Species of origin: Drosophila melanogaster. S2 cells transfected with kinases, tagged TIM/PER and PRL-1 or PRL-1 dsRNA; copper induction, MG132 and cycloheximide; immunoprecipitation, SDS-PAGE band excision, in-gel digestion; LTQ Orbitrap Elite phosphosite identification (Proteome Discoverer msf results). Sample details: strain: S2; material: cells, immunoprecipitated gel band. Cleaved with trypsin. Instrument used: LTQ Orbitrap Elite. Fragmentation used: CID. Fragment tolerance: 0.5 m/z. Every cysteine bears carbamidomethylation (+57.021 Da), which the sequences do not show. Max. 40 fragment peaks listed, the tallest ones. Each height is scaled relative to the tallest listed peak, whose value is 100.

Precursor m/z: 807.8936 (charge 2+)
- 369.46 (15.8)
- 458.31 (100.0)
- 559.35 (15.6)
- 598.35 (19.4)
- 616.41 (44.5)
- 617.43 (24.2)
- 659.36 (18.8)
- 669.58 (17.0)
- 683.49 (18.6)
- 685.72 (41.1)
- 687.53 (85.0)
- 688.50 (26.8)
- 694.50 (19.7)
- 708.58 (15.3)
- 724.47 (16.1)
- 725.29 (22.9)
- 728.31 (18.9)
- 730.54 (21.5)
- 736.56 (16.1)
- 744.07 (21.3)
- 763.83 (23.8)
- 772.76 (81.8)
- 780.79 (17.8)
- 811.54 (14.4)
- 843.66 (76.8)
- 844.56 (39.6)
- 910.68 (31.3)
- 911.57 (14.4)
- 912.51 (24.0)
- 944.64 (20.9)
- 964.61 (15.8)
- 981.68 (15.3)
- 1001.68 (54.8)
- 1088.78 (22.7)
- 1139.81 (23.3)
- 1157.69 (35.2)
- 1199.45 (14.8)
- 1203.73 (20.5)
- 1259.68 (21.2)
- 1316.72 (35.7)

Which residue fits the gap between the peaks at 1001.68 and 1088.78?
Gap of 87.10 observed, consistent with residue mass 87.03 for serine (S).

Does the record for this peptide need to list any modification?
None to report.

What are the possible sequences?
AGVAGGGGSGTGVAGTPEGR
Assignment confidence: 99%

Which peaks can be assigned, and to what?
y4 at 458.31, y5 at 559.35, y6-H2O at 598.35, y6 at 616.41, y7-H2O at 669.58, y7 at 687.53, y7 isotope at 688.50, y17^2+ at 694.50, y18^2+ at 744.07, y19^2+ at 772.76, b12-H2O at 811.54, y9 at 843.66, y9 isotope at 844.56, b13-H2O at 910.68, b13-H2O isotope at 911.57, y10 at 944.64, b14-H2O at 981.68, y11 at 1001.68, y12 at 1088.78, b16 at 1157.69, y15 at 1259.68, y16 at 1316.72

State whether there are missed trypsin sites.
No, none.